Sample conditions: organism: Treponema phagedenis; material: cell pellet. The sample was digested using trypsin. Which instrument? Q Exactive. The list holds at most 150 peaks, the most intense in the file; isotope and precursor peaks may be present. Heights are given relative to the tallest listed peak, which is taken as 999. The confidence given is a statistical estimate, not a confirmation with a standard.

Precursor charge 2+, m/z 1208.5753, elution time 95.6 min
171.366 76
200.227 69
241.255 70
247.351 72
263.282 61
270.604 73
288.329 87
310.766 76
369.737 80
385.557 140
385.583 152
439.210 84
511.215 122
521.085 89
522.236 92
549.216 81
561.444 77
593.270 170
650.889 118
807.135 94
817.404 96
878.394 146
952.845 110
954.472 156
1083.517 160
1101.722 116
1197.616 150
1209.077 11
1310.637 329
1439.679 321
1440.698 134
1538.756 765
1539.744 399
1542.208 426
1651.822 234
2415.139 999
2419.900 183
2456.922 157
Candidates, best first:
1. TSMDSDKIVENIETFLAEMSR, 90%
Modifications: none
Formula: C101H166N26O38S2
Theoretical neutral mass: 2415.1298 Da
Precursor mass error: +2.6 ppm
Share of listed intensity explained: 35%
Bonds covered: 8 of 20
Source protein: Large ribosomal subunit protein uL1 (rplA, A0A0B7GTZ5)
Observed mass: 2415.136 Da
Stretches of unproven order: T1-K7, N11-I12, T14-L16, E18-R21
Fragment assignments: 522.24 y4, 593.27 y5, 878.39 b8, 954.47 y8, 1083.52 y9, 1310.64 y11, 1439.68 y12, 1538.76 y13, 1651.82 y14